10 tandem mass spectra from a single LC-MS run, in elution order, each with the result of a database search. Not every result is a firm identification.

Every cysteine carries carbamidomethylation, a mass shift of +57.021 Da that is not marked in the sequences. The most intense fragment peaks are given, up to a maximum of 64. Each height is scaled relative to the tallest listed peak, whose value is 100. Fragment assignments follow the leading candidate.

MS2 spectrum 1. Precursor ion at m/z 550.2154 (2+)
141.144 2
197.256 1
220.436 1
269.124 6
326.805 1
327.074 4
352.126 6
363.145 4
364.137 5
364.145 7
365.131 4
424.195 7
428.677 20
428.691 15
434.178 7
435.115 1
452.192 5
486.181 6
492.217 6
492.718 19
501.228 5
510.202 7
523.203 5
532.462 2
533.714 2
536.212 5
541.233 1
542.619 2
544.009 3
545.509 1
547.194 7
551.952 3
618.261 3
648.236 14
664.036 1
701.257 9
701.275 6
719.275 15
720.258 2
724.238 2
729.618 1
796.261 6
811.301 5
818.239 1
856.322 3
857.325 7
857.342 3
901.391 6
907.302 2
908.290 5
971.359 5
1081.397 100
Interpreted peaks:
ion	m/z
y3	547.194
y4	648.236
y5	719.275
y6	856.322
y6++	428.677
y7	971.359
y7++	486.181
b4	452.192
b6	796.261
y5-H2O	701.257
b3-H2O	363.145
b4-H2O	434.178
b5-NH3	536.212
b7-H2O	907.302
b7-NH3	908.290
a4	424.195
p-H3PO4++	501.228
Best match: QDHATY(ph)ER
Estimated probability: 0.99
Modified residues: phosphorylation on Y6
Chemical formula: C42H63N14O19P
Calculated mass: 1098.4132 Da
Protein match: Nucleolar protein 8 (NOL8, Q76FK4)
Position in protein: 952-959
Protein's organism: Homo sapiens
Order taken from the database: E7-R8

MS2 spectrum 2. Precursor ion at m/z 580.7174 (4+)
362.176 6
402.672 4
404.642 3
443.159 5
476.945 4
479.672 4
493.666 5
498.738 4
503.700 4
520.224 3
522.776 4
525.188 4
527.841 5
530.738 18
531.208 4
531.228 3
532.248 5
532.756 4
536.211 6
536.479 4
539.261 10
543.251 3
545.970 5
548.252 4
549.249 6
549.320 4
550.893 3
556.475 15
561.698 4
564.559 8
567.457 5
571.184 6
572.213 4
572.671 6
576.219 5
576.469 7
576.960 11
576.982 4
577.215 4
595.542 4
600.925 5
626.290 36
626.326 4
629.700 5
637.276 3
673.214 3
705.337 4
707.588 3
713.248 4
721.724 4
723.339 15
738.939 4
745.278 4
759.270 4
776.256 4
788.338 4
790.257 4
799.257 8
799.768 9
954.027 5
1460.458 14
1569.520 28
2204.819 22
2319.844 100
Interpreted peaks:
ion	m/z
y5	539.261
y6	626.290
y7	723.339
y7++	362.176
y14+++	564.559
y16++++	476.945
y18	2204.819
b9++	629.700
b10++	673.214
b11	1460.458
b12++	799.257
y7-H2O	705.337
b11-H2O++	721.724
b12-H2O++	790.257
p-H2O++++	576.219
p-NH3++++	576.469
p	2319.844
Best match: DGY(ph)GRDRDY(ph)SDHPSGGSYR
Estimated probability: 0.90
Modified residues: phosphorylation on Y3 and phosphorylation on Y9
Chemical formula: C89H128N30O40P2
Calculated mass: 2318.8379 Da
Order taken from the database: G2-Y3, G4-R5, D6-Y9, G15-R19

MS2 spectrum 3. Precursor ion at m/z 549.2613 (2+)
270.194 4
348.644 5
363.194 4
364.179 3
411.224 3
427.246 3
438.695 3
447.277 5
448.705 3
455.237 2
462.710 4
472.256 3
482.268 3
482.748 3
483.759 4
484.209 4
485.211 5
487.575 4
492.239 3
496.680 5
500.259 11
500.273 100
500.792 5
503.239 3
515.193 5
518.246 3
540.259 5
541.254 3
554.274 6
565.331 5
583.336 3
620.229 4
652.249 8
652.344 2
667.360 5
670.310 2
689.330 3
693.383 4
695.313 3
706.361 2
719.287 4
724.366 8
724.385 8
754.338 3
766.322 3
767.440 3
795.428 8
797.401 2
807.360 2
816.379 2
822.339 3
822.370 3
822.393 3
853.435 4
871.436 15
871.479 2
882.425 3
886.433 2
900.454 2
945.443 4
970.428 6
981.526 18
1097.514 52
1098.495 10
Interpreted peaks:
ion	m/z
y5	515.193
y6	652.249
y8	822.339
y9++	485.211
b5	583.336
b7	807.360
y6-H3PO4	554.274
y7-H3PO4	667.360
y8-H3PO4	724.366
y9-H3PO4	871.436
b5-H2O	565.331
b8-H2O++	438.695
b9-H3PO4	853.435
p-H3PO4++	500.273
p-H2O++	540.259
p	1097.514
Best match: KFGLHGS(ph)SGK
Estimated probability: 0.80
Also possible: KFGLHGSS(ph)GK, 0.20
Localization is not certain.
Protein match: Isoform 2 of Exocyst complex component 1 (EXOC1, Q9NV70-2)
Position in protein: 442-451
Protein's organism: Homo sapiens

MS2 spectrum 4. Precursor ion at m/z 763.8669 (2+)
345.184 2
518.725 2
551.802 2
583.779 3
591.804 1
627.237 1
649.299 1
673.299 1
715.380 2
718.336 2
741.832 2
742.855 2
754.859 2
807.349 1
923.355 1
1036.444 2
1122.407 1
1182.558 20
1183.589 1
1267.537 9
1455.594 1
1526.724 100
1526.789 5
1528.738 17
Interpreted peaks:
ion	m/z
y9	1182.558
y10++	649.299
b10	1267.537
p-H2O++	754.859
p	1526.724
Best match: TKDPPRY(ph)EEAIK
Estimated probability: 0.90
Modified residues: phosphorylation on Y7
Chemical formula: C64H104N17O24P
Calculated mass: 1525.7178 Da
Protein match: Myocardin-related transcription factor B (MRTFB, Q9ULH7)
Position in protein: 868-879
Protein's organism: Homo sapiens
Order taken from the database: T1-K2, P4-A10, I11-K12

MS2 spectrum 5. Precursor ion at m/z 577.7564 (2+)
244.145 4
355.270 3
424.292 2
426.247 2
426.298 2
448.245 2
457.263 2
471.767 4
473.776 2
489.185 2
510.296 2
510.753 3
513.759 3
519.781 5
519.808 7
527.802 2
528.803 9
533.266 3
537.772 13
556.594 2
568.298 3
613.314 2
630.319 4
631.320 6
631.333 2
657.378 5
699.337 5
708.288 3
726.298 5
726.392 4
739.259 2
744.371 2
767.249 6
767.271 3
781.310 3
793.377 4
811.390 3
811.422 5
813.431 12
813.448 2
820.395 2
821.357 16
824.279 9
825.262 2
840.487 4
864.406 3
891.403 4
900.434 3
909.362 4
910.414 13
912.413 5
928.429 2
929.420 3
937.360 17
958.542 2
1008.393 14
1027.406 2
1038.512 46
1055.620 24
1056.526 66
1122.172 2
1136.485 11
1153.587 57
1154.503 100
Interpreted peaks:
ion	m/z
y6	744.371
b2	244.145
b5	767.249
b6	824.279
b7	937.360
b8	1008.393
y8-H3PO4	900.434
b4-H3PO4	426.247
b6-H3PO4	726.298
b8-H3PO4	910.414
a5	739.259
a7	909.362
p	1154.503
Best match: RSS(ph)LY(ph)GIAK
Estimated probability: 0.70
Also possible: RS(ph)SLY(ph)GIAK, 0.15
Localization is not certain.
Protein match: DENN domain-containing protein 4C (DENND4C, Q5VZ89)
Position in protein: 1182-1190
Protein's organism: Homo sapiens

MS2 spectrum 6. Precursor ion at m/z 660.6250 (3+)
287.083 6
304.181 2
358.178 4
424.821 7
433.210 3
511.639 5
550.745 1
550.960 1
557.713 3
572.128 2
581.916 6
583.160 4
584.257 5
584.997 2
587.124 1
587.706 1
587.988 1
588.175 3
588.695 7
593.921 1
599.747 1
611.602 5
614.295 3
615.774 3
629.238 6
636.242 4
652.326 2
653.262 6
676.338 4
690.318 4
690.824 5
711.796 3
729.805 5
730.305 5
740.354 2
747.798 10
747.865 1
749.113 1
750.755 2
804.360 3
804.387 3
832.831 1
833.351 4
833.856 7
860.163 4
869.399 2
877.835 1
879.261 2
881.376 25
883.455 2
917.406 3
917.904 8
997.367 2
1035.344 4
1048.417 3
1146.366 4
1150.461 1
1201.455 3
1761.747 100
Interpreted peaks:
ion	m/z
y3	433.210
y5	676.338
y7	804.387
y12++	747.798
y15	1761.747
y15++	881.376
y16+++	611.602
y6-H2O++	358.178
int PGLSCV	614.295
Best match: FAPGLSCVTY(ph)AGDKEER
Estimated probability: 0.75
Also possible: FAPGLS(ph)CVTYAGDKEER, 0.10; FAPGLSCVT(ph)YAGDKEER, 0.05
Localization is not certain.
Protein match: Chromodomain-helicase-DNA-binding protein 1-like (CHD1L, Q86WJ1)
Position in protein: 117-133
Protein's organism: Homo sapiens

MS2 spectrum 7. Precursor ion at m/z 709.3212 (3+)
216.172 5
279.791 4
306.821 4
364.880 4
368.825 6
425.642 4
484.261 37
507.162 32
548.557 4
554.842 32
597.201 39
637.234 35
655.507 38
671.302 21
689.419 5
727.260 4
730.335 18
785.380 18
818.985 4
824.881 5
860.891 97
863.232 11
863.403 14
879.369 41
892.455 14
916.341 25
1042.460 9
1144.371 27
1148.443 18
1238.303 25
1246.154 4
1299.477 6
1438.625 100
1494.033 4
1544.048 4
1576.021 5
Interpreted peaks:
ion	m/z
y8	916.341
y13	1438.625
y16++	860.891
b7	785.380
b6-NH3	671.302
Best match: EYIPGQPPLSQSSDSS(ph)PTR
Estimated probability: 0.40
Also possible: EYIPGQPPLSQSSDS(ph)SPTR, 0.10
Localization is not certain.

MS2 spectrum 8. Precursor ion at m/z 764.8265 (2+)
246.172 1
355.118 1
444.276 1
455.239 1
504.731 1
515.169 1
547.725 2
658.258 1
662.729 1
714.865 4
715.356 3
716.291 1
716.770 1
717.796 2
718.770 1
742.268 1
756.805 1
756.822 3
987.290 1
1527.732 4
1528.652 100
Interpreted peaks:
ion	m/z
b3	515.169
p	1528.652
Best match: RY(ph)DYLEFTDAR
Estimated probability: 0.35
Also possible: RYDY(ph)LEFTDAR, 0.15; RYDYLEFT(ph)DAR, 0.10
Localization is not certain.

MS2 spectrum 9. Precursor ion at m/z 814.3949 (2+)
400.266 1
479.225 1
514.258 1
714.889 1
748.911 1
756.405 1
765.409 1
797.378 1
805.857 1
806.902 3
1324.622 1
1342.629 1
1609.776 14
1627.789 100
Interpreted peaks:
ion	m/z
y10	1342.629
b4	514.258
b10	1324.622
p-H3PO4++	765.409
p	1627.789
Best match: ERLDQIY(ph)LVNER
Estimated probability: 0.90
Modified residues: phosphorylation on Y7
Chemical formula: C67H111N20O25P
Calculated mass: 1626.7767 Da
Protein match: E1A-binding protein p400 (EP400, Q96L91)
Position in protein: 1748-1759
Protein's organism: Homo sapiens
Order taken from the database: E1-R2, L3-D4, Q5-N10, E11-R12

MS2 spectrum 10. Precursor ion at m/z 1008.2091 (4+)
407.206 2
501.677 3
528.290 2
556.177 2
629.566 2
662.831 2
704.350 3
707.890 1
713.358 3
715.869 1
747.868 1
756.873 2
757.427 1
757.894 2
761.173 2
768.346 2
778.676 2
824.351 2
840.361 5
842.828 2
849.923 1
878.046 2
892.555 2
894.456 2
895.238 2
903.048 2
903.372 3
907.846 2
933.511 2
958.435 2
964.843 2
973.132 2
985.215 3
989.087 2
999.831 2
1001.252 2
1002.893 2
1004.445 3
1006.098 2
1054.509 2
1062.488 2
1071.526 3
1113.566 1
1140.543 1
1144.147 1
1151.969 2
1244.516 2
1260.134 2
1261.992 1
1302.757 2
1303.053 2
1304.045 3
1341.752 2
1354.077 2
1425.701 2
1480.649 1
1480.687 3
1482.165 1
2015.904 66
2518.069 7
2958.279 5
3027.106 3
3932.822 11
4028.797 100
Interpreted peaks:
ion	m/z
y20+++	778.676
y22	2518.069
y23++	1303.053
b8	958.435
b9	1071.526
b12++	662.831
b13	1425.701
b13++	713.358
b14++	756.873
b7-NH3	840.361
b9-NH3	1054.509
b13-H2O++	704.350
b14-H3PO4++	707.890
b14-H2O++	747.868
Best match: T(ph)PPRDLPTIPGVTSPSSDEPPMEASQSHLRNS(ph)PEDK
Estimated probability: 0.40
Also possible: T(ph)PPRDLPTIPGVTSPSSDEPPMEASQS(ph)HLRNSPEDK, 0.05
Localization is not certain.

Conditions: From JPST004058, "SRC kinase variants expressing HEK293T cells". Sample: Homo sapiens. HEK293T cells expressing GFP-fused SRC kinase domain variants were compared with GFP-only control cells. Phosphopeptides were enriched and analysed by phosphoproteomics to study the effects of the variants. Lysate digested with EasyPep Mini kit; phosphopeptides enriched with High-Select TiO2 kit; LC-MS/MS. The proteins had been digested by trypsin.